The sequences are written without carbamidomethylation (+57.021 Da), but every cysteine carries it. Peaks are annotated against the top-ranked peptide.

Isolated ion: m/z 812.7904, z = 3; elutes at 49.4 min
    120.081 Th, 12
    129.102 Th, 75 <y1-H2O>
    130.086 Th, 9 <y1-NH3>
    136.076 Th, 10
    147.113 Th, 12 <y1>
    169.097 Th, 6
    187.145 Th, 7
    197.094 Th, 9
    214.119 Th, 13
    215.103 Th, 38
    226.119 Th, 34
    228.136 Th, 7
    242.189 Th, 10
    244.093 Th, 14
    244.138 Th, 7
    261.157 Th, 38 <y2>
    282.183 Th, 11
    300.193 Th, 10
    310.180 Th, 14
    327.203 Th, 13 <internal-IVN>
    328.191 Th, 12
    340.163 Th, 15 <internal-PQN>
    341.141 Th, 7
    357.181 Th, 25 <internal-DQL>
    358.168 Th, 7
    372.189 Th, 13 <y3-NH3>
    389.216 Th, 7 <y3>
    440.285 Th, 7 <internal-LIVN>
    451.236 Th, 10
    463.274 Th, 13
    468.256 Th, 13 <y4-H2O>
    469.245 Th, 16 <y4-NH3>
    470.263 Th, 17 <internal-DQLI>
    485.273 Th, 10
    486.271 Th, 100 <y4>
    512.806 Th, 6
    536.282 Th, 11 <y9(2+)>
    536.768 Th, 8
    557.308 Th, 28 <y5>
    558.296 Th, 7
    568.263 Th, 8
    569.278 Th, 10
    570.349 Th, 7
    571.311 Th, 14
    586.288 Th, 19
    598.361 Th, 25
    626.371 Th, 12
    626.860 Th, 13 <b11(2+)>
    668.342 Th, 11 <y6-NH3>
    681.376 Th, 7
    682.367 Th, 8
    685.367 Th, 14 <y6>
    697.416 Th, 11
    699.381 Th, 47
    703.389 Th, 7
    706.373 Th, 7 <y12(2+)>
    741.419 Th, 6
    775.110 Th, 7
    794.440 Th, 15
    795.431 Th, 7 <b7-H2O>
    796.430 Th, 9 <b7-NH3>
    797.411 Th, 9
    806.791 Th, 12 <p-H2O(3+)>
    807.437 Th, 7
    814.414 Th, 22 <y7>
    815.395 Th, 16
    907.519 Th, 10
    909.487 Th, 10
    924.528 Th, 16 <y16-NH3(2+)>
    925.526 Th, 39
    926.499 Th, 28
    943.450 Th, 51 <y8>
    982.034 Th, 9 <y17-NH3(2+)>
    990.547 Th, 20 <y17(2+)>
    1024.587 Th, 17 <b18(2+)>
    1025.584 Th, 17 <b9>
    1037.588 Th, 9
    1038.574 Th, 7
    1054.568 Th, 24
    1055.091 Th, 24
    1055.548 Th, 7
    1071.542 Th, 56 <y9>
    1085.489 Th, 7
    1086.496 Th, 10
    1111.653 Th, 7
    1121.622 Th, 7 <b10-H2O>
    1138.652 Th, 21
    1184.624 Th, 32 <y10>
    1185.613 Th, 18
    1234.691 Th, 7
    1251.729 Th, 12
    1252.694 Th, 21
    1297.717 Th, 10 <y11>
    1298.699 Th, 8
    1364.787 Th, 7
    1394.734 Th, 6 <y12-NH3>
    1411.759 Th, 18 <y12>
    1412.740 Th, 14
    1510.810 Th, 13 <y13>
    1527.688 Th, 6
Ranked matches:
1. ATLK[Carbamyl]DQLIVNLLKEEQAPQNK - 90%
Mods: carbamylation on K4; Molecular formula: C106H182N30O35; Calculated monoisotopic mass: 2435.3384 Da; Matched intensity: 48%; Cleavages seen: 14 of 20; Measured neutral mass: 2435.349 Da

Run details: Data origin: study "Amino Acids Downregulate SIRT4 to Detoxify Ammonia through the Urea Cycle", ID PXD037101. The biological source of the sample is Mus musculus. Conditions of this sample: material: liver; extract: carbamyl-lysine peptide immunoenrichment. Peptides were generated by digestion with trypsin. Acquired on Orbitrap Fusion Lumos with HCD.